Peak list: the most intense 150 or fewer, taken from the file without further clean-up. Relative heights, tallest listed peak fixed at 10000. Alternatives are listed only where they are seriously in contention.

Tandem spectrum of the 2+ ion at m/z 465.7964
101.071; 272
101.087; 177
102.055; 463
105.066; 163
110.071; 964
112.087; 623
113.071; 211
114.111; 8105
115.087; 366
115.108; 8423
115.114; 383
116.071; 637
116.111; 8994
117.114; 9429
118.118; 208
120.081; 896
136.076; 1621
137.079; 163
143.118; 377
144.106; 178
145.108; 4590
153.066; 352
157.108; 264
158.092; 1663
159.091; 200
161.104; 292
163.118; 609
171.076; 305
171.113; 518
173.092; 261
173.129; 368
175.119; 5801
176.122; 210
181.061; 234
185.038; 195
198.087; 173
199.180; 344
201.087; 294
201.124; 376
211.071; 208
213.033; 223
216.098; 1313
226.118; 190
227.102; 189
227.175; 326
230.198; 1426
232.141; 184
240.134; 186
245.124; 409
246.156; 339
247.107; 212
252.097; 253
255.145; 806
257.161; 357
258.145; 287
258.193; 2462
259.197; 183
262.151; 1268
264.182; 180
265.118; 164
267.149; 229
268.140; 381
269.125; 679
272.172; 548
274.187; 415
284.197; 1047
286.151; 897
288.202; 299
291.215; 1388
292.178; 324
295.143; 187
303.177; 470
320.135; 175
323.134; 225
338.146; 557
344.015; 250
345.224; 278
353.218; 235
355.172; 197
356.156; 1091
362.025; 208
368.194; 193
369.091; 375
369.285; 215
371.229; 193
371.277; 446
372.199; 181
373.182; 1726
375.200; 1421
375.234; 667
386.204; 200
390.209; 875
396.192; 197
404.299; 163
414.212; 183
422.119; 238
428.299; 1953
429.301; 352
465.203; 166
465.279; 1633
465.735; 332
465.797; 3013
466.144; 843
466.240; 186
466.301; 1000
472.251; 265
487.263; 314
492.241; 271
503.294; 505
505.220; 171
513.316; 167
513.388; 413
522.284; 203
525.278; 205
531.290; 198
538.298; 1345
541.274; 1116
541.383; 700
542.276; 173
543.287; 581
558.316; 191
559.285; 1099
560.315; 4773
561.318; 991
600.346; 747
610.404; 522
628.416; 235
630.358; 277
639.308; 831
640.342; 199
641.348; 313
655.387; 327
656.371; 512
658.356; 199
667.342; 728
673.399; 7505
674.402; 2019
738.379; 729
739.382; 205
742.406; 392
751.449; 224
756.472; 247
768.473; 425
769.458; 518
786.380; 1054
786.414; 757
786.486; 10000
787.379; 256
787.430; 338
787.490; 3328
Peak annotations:
imm. Q: 101.071
imm. R-NH3: 112.087
reporter ion: 114.111
reporter ion: 115.108
reporter ion: 115.114
reporter ion: 116.111
reporter ion: 117.114
reporter ion iso1: 118.118
intact tag: 145.108
y1-H2O: 157.108
y1-NH3: 158.092
y1: 175.119
y1 iso1: 176.122
a1: 230.198
internal GIS-H2O: 240.134
internal GIS: 258.145
b1: 258.193
b1 iso1: 259.197
internal IGI: 284.197
y2-NH3: 286.151
y2: 303.177
internal IGIS: 371.229
b2: 371.277
y3-H2O: 372.199
y3-NH3: 373.182
internal GISQ: 386.204
y3: 390.209
b3: 428.299
b3 iso1: 429.301
prec²⁺: 465.797
prec²⁺ iso1: 466.301
y4: 503.294
a4: 513.388
b4: 541.383
y5-NH3: 543.287
y5: 560.315
y5 iso1: 561.318
b5-H2O: 610.404
b5: 628.416
y6-H2O: 655.387
y6-NH3: 656.371
y6: 673.399
y6 iso1: 674.402
b6: 756.472
Peptide: [+144.1021]-LIGISQR
Confidence: 50%
Other candidates: [+144.1021]-LLGLSQR 50%
These differ only by I and L, which have the same mass.

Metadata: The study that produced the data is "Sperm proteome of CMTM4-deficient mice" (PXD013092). Species of origin: Mus musculus. Recorded for this sample: material: sperm; itraq mix: Cmtm4 knockout and wild type. The enzyme used for digestion was trypsin. What were the spectra measured on? Q Exactive.